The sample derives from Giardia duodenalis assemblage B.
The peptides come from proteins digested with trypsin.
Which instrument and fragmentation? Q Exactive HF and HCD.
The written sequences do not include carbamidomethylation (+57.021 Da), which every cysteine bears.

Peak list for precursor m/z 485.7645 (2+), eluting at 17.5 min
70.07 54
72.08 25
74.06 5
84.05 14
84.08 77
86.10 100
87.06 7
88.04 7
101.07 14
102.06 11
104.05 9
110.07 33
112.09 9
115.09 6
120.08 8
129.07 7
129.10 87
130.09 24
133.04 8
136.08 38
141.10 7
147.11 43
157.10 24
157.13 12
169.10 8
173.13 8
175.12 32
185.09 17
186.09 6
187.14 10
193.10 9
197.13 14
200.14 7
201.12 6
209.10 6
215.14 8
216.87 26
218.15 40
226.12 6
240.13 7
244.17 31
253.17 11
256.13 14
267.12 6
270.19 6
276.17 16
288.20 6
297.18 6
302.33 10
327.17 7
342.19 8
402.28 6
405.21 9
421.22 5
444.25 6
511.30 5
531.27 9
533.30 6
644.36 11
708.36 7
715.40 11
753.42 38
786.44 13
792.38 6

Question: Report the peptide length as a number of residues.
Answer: It contains 10 residues.

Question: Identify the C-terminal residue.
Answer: Lysine, i.e. K.

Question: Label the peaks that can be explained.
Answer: 70.07 (immonium P), 84.05 (immonium E-H2O), 84.08 (immonium K-NH3), 86.10 (immonium L/I), 102.06 (immonium E), 129.10 (y1-H2O), 130.09 (y1-NH3), 147.11 (y1), 157.10 (a2), 185.09 (b2), 240.13 (internal PAA), 244.17 (y2), 256.13 (b3), 327.17 (b4), 531.27 (y5), 644.36 (y6), 715.40 (y7), 786.44 (y8)

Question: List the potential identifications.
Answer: SPAALSAEPK (prob. 99%)

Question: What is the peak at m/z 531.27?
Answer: That's y5 at m/z 531.27, in other words the last 5 residues (SAEPK), charge 1+.